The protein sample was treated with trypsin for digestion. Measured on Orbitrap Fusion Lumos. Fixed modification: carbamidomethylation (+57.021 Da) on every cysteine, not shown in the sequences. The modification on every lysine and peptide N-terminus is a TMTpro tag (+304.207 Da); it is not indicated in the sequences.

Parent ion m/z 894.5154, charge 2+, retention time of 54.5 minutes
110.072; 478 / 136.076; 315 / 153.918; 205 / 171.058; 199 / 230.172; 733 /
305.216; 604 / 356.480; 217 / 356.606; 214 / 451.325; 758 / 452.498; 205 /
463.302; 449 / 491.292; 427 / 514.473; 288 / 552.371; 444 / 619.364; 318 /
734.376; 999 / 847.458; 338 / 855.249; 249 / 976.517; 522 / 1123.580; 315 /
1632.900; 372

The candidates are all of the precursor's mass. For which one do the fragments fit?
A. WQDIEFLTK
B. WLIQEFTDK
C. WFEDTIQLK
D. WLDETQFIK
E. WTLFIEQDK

Answer: A (WQDIEFLTK). In terms of matched b and y ions, the counts are 8 for A, 2 for B, 2 for C, 2 for D and 2 for E.

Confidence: 99%
Annotated peaks:
| m/z | ion |
|---|---|
| 451.33 | y(1) |
| 552.37 | y(2) |
| 491.29 | b(1) |
| 619.36 | b(2) |
| 734.38 | b(3) |
| 847.46 | b(4) |
| 976.52 | b(5) |
| 1123.58 | b(6) |
| 463.30 | a(1) |
| 305.22 | tag ion |